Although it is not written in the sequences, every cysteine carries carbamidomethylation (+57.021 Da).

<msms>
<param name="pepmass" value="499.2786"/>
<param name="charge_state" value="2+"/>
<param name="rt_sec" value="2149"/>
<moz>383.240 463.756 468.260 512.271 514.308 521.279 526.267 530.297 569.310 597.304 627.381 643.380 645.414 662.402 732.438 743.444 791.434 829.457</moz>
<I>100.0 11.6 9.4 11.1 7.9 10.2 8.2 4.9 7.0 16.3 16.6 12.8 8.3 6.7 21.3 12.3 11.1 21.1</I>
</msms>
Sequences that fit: {"APWLEP[+15.9949]LR": "moderate, 65%", "APW[+15.9949]LEPLR": "very weak, 10%", "none of these": "very weak, 25%"}
Observed mass: 996.543 Da
Fragment assignments, taking the likeliest candidate: 530.30 y4; 643.38 y5; 829.46 y6; 463.76 y7++; 468.26 b4; 597.30 b5; 383.24 y3-H2O; 569.31 a5; 526.27 int(PWLE)

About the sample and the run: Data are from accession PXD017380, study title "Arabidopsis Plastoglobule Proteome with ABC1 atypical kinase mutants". The sample under study is from Arabidopsis thaliana. Sample details: strain: Col-0; time: 2.5 weeks growth; medium: soil, 16 hour photoperiod. Protein cleavage by trypsin. Source instrument: Q Exactive.